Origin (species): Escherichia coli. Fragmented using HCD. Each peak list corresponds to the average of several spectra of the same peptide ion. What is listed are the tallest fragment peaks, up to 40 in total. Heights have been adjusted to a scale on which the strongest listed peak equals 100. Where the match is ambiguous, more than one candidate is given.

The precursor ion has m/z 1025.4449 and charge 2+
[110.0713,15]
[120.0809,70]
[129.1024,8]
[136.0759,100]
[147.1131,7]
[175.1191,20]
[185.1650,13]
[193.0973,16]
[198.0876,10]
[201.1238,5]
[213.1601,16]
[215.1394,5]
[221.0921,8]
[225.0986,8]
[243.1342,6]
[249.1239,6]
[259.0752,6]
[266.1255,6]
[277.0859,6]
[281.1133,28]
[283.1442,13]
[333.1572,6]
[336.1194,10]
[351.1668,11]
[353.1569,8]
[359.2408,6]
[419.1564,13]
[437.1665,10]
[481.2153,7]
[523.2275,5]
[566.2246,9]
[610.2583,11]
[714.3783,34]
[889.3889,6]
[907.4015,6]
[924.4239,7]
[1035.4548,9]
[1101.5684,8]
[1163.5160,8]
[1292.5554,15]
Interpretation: DGYTFVSHQQEVGTGYFD, probability 90%
From protein: Isocitrate lyase (aceA, P0A9G6)
Species: Escherichia coli
Stretches of unproven order: D1-Y3, F5-H8, V12-Y16, F17-D18
Labelled peaks:
[110.0713,15] immonium H
[120.0809,70] immonium F
[129.1024,8] ?
[136.0759,100] immonium Y
[147.1131,7] ?
[175.1191,20] ?
[185.1650,13] ?
[193.0973,16] GY-CO internal
[198.0876,10] ?
[201.1238,5] ?
[213.1601,16] ?
[215.1394,5] ?
[221.0921,8] GY internal
[225.0986,8] SH internal
[243.1342,6] ?
[249.1239,6] TF internal
[259.0752,6] ?
[266.1255,6] HQ internal
[277.0859,6] ?
[281.1133,28] y2
[283.1442,13] ?
[333.1572,6] ?
[336.1194,10] b3
[351.1668,11] ?
[353.1569,8] SHQ internal
[359.2408,6] ?
[419.1564,13] b4-H2O
[437.1665,10] b4
[481.2153,7] SHQQ internal
[523.2275,5] HQQE internal
[566.2246,9] b5-H2O
[610.2583,11] ?
[714.3783,34] ?
[889.3889,6] b8-H2O
[907.4015,6] b8
[924.4239,7] ?
[1035.4548,9] b9
[1101.5684,8] ?
[1163.5160,8] b10
[1292.5554,15] b11